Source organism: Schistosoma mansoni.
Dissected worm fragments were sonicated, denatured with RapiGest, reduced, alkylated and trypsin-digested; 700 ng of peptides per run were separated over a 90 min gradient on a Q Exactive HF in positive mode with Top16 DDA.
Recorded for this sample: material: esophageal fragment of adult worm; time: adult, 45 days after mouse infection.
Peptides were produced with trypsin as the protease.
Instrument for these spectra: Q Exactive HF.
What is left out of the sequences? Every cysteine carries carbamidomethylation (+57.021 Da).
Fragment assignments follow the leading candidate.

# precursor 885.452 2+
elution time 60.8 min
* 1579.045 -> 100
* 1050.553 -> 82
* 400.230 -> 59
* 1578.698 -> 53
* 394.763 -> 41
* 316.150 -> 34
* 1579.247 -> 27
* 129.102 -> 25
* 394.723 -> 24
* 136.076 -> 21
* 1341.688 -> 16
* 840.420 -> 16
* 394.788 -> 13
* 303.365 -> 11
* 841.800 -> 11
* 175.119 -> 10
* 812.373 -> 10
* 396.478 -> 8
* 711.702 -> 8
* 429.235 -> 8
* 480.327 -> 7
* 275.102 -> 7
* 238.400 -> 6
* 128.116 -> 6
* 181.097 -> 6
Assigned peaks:
175.119  y1 +R
400.230  y3 +PQ
840.420  y7
1050.553  y9 +PL
1341.688  y11 +YQ
316.150  b3 +SDI
429.235  b4 +I
136.076  immonium Y
Call: SDIIYQPLPIDDPQR, 0.90
Mods: none; Elemental formula: C79H124N20O26; Calculated mass: 1768.8996 Da; Matched intensity: 40%; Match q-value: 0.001; From protein: UDP-glucuronate decarboxylase (G4VD20); Protein's organism: Schistosoma mansoni; Observed mass: 1768.889 Da; Stretches of unproven order: S1-I3, Y5-Q6, P7-L8, P9-D12, P13-Q14